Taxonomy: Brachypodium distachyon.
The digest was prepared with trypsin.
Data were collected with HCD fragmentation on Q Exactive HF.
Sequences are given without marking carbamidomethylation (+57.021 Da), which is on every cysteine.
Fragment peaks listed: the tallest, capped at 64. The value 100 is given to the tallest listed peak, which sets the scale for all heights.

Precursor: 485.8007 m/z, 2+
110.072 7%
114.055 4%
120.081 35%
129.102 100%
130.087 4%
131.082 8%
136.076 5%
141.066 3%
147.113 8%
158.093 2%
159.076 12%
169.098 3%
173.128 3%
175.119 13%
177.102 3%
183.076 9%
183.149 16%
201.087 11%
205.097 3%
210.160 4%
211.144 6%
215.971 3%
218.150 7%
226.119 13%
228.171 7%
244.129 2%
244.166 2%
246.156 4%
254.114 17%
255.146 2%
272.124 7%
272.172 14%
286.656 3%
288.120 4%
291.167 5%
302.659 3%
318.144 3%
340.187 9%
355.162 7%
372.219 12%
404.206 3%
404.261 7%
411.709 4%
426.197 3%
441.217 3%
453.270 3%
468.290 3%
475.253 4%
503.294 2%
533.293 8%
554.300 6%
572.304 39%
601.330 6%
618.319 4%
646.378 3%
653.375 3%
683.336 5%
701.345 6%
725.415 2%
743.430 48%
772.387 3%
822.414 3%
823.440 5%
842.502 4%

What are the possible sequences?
{"KVPIEIGSK": "99%"}

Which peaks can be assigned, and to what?
129.102	y1-H2O
743.430	y7
372.219	y7++
533.293	y5
147.113	y1
228.171	b2
211.144	b2-NH3
291.167	y3
210.160	b2-H2O
842.502	y8
130.087	y1-NH3
646.378	y6
725.415	y7-H2O